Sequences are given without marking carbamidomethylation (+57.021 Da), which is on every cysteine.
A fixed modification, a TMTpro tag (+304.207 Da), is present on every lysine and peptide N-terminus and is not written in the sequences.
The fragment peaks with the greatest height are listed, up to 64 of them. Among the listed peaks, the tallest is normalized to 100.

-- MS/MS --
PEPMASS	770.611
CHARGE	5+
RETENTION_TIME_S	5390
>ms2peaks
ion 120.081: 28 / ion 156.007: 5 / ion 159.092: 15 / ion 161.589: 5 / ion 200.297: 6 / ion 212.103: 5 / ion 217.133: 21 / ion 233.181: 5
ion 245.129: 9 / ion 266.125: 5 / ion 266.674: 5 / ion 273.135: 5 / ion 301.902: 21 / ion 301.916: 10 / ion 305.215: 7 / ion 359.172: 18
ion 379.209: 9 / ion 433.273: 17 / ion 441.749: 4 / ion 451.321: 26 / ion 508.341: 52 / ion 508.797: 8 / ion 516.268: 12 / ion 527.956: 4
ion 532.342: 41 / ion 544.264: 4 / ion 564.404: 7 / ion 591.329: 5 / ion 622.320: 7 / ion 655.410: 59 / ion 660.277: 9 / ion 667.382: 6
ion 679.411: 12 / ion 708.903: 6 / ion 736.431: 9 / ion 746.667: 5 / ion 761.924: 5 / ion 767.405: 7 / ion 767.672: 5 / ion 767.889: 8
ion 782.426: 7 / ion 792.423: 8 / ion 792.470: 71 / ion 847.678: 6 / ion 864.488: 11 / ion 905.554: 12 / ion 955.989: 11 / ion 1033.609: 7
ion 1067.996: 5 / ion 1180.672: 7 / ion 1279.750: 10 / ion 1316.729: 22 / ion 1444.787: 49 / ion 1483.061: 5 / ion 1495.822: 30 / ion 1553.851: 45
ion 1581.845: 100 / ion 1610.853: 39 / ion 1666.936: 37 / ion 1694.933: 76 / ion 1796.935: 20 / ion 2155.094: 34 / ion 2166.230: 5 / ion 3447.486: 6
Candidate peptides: {"QVFGQTTIHQHIPFNWDSEFVQLHFGK": "99%"}
Molecular formula: C168[13C]14H264N42[15N]4O46 | Calculated monoisotopic mass: 3848.0084 Da | Share of listed intensity explained: 84% | Neutral mass: 3848.019 Da | Order not fixed by the main ion series: T6-H9, P13-F14, S18-E19, F20-V21
Peaks accounted for:
b11+ 1581.85
b12+ 1694.93
y4+ 792.47
y3+ 655.41
y2+ 508.34
b10+ 1444.79
a11+ 1553.85
b2+ 532.34
y11+ 1610.85
a12+ 1666.94
y15+ 2155.09
y10+ 1495.82
immonium F 120.08
y1+ 451.32
b9+ 1316.73
int PF-CO 217.13
y12+ 1796.94
int PFN 359.17
b1+ 433.27
immonium W 159.09
int IHQH 516.27
b3+ 679.41
y5+ 905.55
y13++ 955.99
b5+ 864.49
y8+ 1279.75
b4+ 736.43
int PF 245.13
int IHQ 379.21
int PFNWD 660.28
y6-NH3++ 508.80
cleaved tag 305.22
b11-H2O++ 782.43
y6+ 1033.61
int HQ 266.13
b11+++ 527.96

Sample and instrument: Conditions of this sample: organism: Homo sapiens; strain: H1299; material: cells. The protease here was trypsin. The spectra were recorded on Q Exactive HF-X.